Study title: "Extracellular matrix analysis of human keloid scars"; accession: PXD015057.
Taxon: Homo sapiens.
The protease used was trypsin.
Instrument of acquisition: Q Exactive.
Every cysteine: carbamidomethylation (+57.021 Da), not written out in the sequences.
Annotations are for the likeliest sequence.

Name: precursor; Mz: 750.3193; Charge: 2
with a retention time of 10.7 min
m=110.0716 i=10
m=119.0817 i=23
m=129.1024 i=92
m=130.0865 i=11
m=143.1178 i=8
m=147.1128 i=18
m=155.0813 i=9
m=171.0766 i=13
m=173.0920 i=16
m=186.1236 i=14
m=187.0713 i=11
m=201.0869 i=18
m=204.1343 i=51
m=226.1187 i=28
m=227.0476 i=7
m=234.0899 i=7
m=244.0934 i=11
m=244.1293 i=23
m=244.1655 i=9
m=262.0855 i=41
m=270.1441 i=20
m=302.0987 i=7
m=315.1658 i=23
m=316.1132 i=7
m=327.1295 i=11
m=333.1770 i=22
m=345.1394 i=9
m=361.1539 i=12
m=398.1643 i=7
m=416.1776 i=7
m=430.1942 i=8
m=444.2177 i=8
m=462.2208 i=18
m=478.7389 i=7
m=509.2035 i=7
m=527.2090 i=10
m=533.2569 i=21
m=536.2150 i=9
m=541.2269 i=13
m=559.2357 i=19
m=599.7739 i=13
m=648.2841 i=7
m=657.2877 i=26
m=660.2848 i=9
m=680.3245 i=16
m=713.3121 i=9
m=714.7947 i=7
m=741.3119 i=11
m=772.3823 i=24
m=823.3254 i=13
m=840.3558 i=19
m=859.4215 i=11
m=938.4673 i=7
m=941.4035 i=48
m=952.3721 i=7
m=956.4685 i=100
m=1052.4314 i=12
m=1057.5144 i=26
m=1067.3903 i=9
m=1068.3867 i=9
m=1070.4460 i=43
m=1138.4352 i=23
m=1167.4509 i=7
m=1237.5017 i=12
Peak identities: y1-H2O (129.1024), y1-NH3 (130.0865), y1 (147.1128), int. AE-CO (173.0920), y2-H2O (186.1236), b2 (187.0713), int. AE (201.0869), y2 (204.1343), int. TC-CO (234.0899), int. DK (244.1293), int. TC (262.0855), b3 (302.0987), y3-H2O (315.1658), int. EEG (316.1132), y3 (333.1770), b4 (430.1942), y4 (462.2208), y9-NH3^2 (527.2090), y5 (533.2569), b5-H2O (541.2269), b5 (559.2357), y10^2 (599.7739), y11-H2O^2 (648.2841), y11^2 (657.2877), b6 (660.2848), y6 (680.3245), y12^2 (714.7947), precursor-H2O^2 (741.3119), y7-NH3 (823.3254), y7 (840.3558), y8 (941.4035), y9-H2O (1052.4314), y9 (1070.4460)
Suggested sequence: ADDKETCFAEEGK [very high, 99%]
Modified residues: only the fixed ones | Precursor mass error: -0.4 ppm | Bond coverage: 12 of 12 | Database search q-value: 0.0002 | Protein match: Albumin (ALB, P02768) | Residues: 585-597 | Order not shown by the fragments: none